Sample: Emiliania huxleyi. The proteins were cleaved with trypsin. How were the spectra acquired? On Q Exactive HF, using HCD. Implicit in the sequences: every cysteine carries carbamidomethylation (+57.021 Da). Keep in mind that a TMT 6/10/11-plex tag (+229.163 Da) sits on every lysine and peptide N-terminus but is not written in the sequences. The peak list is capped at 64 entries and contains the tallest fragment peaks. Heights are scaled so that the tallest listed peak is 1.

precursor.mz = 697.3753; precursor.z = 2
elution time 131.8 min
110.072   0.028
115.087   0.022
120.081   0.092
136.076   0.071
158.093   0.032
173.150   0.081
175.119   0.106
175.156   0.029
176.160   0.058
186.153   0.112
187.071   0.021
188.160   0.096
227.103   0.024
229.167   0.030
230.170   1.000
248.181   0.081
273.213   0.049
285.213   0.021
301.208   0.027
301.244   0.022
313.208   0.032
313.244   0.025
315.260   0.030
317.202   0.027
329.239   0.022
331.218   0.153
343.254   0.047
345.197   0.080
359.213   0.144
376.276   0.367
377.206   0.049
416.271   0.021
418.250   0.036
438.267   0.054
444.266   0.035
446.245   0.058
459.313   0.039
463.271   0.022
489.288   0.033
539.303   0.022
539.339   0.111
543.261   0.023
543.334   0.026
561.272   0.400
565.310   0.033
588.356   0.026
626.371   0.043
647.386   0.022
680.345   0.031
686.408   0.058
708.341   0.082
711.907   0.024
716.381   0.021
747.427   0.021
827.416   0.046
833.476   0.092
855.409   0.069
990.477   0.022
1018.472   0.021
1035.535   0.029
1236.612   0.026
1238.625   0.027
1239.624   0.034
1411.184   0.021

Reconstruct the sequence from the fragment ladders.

For the precursor at m/z 697.3753 in charge state 2+, the neutral mass is 1392.736 Da.

y fragments, read from the C-terminus, starting with one water and one proton (19.018):
y1 376.276: +357.258 = K(+229.16)
y2 539.339: +163.063 = Y
y3 686.408: +147.069 = F
y4 833.476: +147.068 = F
y6 1035.535: +202.059 = possibly A + M, or D + S (order not shown)
From the last y ion to the intact peptide (MH+): 358.21 = E with the terminal +229.16

Start at 1.007 (a proton) and follow the b series from the N-terminus:
b1 359.213: +358.206 = E with the terminal +229.16
b2 446.245: +87.032 = S
b3 561.272: +115.027 = D
b4 708.341: +147.069 = F
b5 855.409: +147.068 = F
b6 1018.472: +163.063 = Y
Going from the last b ion to the whole peptide (MH+ minus water): 357.26 = K(+229.16)

ESDFFYK is the matched peptide, and its calculated mass is 1392.733 Da.

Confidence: 99%
Explained peaks:
- 120.081: immonium F
- 136.076: immonium Y
- 230.170: cleaved tag
- 331.218: a1
- 359.213: b1
- 376.276: y1
- 418.250: a2
- 446.245: b2
- 539.339: y2
- 543.261: b3-H2O
- 561.272: b3
- 680.345: a4
- 686.408: y3
- 708.341: b4
- 827.416: a5
- 833.476: y4
- 855.409: b5
- 990.477: a6
- 1018.472: b6
- 1035.535: y6